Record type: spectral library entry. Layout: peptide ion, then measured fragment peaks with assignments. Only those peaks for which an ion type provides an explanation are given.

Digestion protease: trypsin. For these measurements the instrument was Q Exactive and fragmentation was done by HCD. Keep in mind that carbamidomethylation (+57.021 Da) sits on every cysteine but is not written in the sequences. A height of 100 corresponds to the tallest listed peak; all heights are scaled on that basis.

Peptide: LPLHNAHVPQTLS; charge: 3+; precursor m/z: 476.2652
BEGIN PEAKS
101.071(39.8) immonium Q
106.050(72.1) y1
110.072(51.5) immonium H
183.150(14.4) a2
201.123(15.3) y2-H2O
211.145(11.3) b2
309.155(95.8) int. PQT-H2O
327.167(25.0) int. PQT
392.216(35.4) b7++
436.228(11.2) int. LHNA
441.752(30.6) b8++
490.279(15.8) b9++
554.305(27.4) b10++
575.319(16.2) b5
595.825(30.0) b11-H2O++
783.423(30.8) b7
854.496(22.5) a8
865.451(13.7) b8-NH3
882.492(100.0) b8
END PEAKS
Conf.: confident, 99%

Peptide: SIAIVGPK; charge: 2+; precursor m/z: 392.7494
BEGIN PEAKS
129.102(5.5) y1-H2O
130.086(2.3) y1-NH3
147.113(5.8) y1
155.081(1.7) int. GP
157.133(3.5) int. IA-CO
173.129(100.0) a2
185.129(3.8) int. IA
201.124(12.7) b2
226.154(3.4) y2-H2O
244.166(14.1) y2
272.160(2.2) b3
301.187(26.0) y3
400.255(17.6) y4
513.341(11.2) y5
584.377(76.2) y6
END PEAKS
Conf.: confident, 99%

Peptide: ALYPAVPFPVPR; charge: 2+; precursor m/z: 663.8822
BEGIN PEAKS
120.081(53.7) immonium F
136.076(57.5) immonium Y
141.103(8.2) int. PA-CO
143.118(9.6) int. AV-CO
157.134(11.1) a2
169.097(39.5) int. PA
171.113(16.6) int. AV
175.120(6.1) y1
185.128(13.4) b2
245.131(5.7) int. PF
255.147(4.0) y2-NH3
268.166(18.0) int. PAV
272.173(6.4) y2
356.711(3.5) y6++
441.254(4.4) int. VPFP
468.296(13.2) y4
615.359(4.9) b6
712.414(100.0) b7
811.482(10.4) y7
882.516(7.4) y8
979.574(61.4) y9
1142.633(4.7) y10
END PEAKS
Conf.: confident, 99%

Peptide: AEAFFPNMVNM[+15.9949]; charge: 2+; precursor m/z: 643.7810
BEGIN PEAKS
102.055(8.6) immonium E
104.053(7.5) immonium M
120.081(49.5) immonium F
166.053(38.2) y1
173.092(27.6) a2
191.117(18.6) int. AF-CO
201.087(100.0) b2
212.103(49.9) int. PN
219.113(28.2) int. AF
246.091(3.9) int. NM
262.085(6.2) y2-H2O
263.070(36.7) y2-NH3
267.150(7.7) int. FF-CO
272.124(88.0) b3
280.096(72.9) y2
295.144(6.0) int. FF
343.143(70.0) int. PNM
345.160(9.6) int. NMV
348.155(18.7) int. EAF
359.172(5.8) int. FPN
362.139(7.1) y3-NH3
366.180(14.1) int. AFF
379.165(12.5) y3
391.199(21.4) a4
419.193(22.4) b4
442.211(33.6) int. PNMV
490.213(8.0) int. FPNM
510.205(8.2) y4
556.258(11.3) int. PNMVN
566.262(4.4) b5
657.303(11.1) y6-CH4SO
704.278(13.0) y6-NH3
721.300(40.8) y6
804.372(4.3) y7-CH4SO
868.370(9.2) y7
END PEAKS
Conf.: confident, 99%